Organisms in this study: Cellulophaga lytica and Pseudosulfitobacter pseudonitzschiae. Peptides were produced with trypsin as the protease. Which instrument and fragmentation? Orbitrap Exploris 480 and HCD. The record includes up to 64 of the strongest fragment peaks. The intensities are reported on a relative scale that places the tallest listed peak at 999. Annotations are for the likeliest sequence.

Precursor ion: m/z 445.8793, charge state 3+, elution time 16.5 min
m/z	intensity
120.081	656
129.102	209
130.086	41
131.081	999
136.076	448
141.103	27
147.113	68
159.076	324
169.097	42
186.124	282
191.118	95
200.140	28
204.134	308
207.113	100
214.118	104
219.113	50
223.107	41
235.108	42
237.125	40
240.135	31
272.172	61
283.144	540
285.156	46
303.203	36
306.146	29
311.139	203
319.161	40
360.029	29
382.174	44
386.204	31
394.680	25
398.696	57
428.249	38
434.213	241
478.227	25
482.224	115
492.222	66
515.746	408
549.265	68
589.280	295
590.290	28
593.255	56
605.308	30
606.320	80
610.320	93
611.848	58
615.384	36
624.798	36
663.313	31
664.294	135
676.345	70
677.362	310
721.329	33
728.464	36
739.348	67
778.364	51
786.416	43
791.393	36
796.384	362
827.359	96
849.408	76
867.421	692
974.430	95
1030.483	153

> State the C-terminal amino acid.
K (lysine).

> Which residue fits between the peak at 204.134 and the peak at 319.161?
The residue matching the gap of 115.027 is aspartate (D), residue mass 115.027.

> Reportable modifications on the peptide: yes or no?
No reportable modification.

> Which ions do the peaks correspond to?
131.081 = a2, 867.421 = y8, 120.081 = immonium F, 283.144 = internal-FY-28, 136.076 = immonium Y, 515.746 = y9^2+, 796.384 = y7, 159.076 = b2, 204.134 = y2, 589.280 = y10^2+, 186.124 = y2-18, 434.213 = y8^2+, 129.102 = y1-18, 311.139 = internal-FY, 1030.483 = y9, 482.224 = y4, 207.113 = internal-YA-28, 191.118 = internal-AF-28, 610.320 = y5, 849.408 = y8-18, 147.113 = y1, 398.696 = y7^2+, 219.113 = internal-AF, 382.174 = internal-AFY, 235.108 = internal-YA, 130.086 = y1-17, 319.161 = y3, 624.798 = y11^2+, 386.204 = internal-AGEK, 306.146 = b3, 478.227 = internal-GEKY

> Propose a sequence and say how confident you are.
SAFYAGEKYDGK
Probability: 99%
Alternatives: none close
Probably co-isolated: VNALMEGR [z=2] - 214.118 = b2, 285.156 = b3, 492.222 = y4, 605.308 = y5, 676.345 = y6